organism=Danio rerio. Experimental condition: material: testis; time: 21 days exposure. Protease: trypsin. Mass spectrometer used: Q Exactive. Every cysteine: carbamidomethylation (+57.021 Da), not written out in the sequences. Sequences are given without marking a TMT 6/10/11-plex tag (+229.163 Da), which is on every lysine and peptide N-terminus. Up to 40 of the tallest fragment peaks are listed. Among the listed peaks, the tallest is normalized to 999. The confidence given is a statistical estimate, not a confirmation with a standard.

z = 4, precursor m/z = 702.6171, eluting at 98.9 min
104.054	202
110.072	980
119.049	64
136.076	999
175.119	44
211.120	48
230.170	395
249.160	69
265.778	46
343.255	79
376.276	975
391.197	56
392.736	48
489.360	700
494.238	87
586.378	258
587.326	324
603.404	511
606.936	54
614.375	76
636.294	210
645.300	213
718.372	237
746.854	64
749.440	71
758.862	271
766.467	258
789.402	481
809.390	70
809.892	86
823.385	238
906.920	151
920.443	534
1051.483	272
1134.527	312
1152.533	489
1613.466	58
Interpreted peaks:
376.276 → y1
489.360 → y2
603.404 → y3
766.467 → y4
343.255 → b1
587.326 → b3
718.372 → b4
789.402 → b5
920.443 → b6
1051.483 → b7
1152.533 → b8
645.300 → b9++
758.862 → b11++
823.385 → b12++
586.378 → y3-NH3
749.440 → y4-NH3
1134.527 → b8-H2O
636.294 → b9-H2O++
906.920 → b14-NH3++
391.197 → int. LYN
494.238 → int. HLNE
104.054 → Imm-M
110.072 → Imm-H
136.076 → Imm-Y
230.170 → intact tag
Putative peptide: IEDMAMMTHLNEPSVLYNLK, probability 99%
Modifications: only the fixed ones; Precursor mass error: -2.9 ppm; Share of listed intensity explained: 93%; Neutral mass: 2806.439 Da